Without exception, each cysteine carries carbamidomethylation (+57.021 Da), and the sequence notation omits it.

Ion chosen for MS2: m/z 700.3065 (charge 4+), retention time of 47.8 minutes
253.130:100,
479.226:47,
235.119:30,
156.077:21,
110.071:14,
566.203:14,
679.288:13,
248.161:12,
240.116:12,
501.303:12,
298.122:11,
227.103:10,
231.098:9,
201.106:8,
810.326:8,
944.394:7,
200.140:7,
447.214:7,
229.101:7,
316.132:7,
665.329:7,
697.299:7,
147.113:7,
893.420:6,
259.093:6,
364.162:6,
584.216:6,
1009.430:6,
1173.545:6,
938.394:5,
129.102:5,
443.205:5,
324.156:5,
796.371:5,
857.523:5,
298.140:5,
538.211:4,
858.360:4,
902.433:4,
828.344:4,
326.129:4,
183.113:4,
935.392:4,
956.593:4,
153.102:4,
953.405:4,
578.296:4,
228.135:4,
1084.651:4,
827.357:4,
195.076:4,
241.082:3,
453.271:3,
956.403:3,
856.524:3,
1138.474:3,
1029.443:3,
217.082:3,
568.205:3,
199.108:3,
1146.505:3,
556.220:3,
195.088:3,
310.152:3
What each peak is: 156.08 [y1 +H], 253.13 [y2 +P], 479.23 [y4 +PE], 240.12 [y4^2], 578.30 [y5 +V], 665.33 [y6 +S], 796.37 [y7 +M], 893.42 [y8 +P], 447.21 [y8^2], 259.09 [b2 +EE], 584.22 [b5 +MGH], 697.30 [b6 +L], 828.34 [b7 +M], 956.40 [b8 +Q], 953.41 [b17^2], 235.12 [y2-H2O], 364.16 [y3-H2O], 241.08 [b2-H2O], 566.20 [b5-H2O], 679.29 [b6-H2O], 810.33 [b7-H2O], 938.39 [b8-H2O], 1009.43 [b9-H2O], 1138.47 [b10-H2O], 858.36 [b15-H2O^2], 944.39 [b17-H2O^2], 231.10 [a2], 556.22 [a5], 195.09 [int GH], 199.11 [int PE-CO], 201.11 [int PM-CO], 217.08 [int DT], 227.10 [int PE], 229.10 [int PM], 298.12 [int PMS-H2O], 310.15 [int HTA], 316.13 [int PMS], 324.16 [int PEP], 326.13 [int MGH], 110.07 [immonium H]
Top candidate: EEMGHLMQAEDTSHHTAPMSVPEPH
How sure: 0.99
Other possibilities: none
Modifications: none | Calculated monoisotopic mass: 2797.1894 Da | Error: +2.7 ppm | Explained intensity: 79% | Backbone bonds with an ion: 12 of 24 | Protein's organism: Homo sapiens | Stretches of unproven order: M3-H5, A9-A17, P22-E23

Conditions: Sample from Homo sapiens. Sample details: clinical group: histologically normal; time: adult; material: frontal cortex; extract: basic reversed-phase peptide fractionation; method: basic reversed-phase fractionation, LTQ Orbitrap Elite; fraction: 23. The experiment used HCD for fragmentation.